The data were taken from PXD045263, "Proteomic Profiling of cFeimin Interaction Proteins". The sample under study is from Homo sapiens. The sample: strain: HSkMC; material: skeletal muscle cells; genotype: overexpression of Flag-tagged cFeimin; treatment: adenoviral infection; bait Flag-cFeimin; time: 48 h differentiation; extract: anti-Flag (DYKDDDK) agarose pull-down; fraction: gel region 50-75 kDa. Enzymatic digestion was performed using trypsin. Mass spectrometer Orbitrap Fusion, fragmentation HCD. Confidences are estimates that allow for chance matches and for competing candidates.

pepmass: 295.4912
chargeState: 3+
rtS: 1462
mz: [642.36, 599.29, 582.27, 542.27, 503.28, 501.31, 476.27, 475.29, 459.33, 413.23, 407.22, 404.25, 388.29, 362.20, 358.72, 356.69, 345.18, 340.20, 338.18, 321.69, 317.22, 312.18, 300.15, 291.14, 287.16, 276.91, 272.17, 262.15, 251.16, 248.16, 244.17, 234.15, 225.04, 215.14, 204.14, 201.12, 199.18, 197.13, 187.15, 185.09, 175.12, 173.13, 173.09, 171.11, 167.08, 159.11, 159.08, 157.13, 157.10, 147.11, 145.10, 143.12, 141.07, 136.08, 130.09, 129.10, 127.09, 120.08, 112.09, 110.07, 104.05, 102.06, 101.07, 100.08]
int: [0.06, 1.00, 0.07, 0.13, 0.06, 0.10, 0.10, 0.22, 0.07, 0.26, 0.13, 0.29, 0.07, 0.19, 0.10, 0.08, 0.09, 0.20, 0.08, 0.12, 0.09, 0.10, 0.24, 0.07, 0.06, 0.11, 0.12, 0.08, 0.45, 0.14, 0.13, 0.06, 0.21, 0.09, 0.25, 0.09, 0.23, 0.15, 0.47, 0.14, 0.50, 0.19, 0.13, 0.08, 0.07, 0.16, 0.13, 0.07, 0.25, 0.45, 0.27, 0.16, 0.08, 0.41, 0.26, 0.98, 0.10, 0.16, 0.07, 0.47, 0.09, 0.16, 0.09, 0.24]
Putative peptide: ATLGETHR [0.99]
Modified residues: none
Elemental formula: C36H61N13O13
Calculated monoisotopic mass: 883.4512 Da
Intensity explained: 29%
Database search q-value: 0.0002
Organism: Homo sapiens
Observed mass: 883.452 Da
Fragment assignments: {"102.06": "imm. E", "110.07": "imm. H", "112.09": "imm. R-NH3", "145.10": "a2", "173.09": "b2", "175.12": "y1", "291.14": "y5-H2O++", "300.15": "y5++", "312.18": "y2", "356.69": "y6++", "413.23": "y3", "542.27": "y4", "582.27": "y5-NH3", "599.29": "y5"}